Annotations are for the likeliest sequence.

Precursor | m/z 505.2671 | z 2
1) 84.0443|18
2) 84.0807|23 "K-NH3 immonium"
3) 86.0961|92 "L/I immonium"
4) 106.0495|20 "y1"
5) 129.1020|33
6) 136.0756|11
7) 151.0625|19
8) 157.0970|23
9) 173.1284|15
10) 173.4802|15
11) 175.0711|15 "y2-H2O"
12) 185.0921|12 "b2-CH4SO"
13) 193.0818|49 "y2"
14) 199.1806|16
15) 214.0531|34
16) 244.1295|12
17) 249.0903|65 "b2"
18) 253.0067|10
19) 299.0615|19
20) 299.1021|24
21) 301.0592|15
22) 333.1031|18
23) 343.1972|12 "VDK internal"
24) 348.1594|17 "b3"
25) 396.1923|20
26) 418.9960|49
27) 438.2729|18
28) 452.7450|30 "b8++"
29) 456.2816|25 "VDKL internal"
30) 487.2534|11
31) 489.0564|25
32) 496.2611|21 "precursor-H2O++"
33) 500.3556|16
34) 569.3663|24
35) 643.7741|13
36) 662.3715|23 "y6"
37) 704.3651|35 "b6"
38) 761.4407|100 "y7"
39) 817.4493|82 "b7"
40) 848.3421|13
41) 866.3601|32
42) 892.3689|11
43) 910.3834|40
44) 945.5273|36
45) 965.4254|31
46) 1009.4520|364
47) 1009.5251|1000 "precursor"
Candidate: TM(+15.99)VDKLLSS
Probability correct: 99%
Formula: C42H76N10O16S
Neutral mass: 1008.520 Da
Residues whose order the peaks leave open: T1-M2, D4-L6

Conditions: Taxonomy: Homo sapiens. Sample details: run type: fraction series; strain: SK-N-MC expressing HLA-A*02:01; material: cells; health: Ewing sarcoma; treatment: untreated; extract: HLA class I peptides (bb7.2 immunoprecipitation); fraction: 1. No protease was used to prepare these peptides. Note that the instrument was Orbitrap Fusion.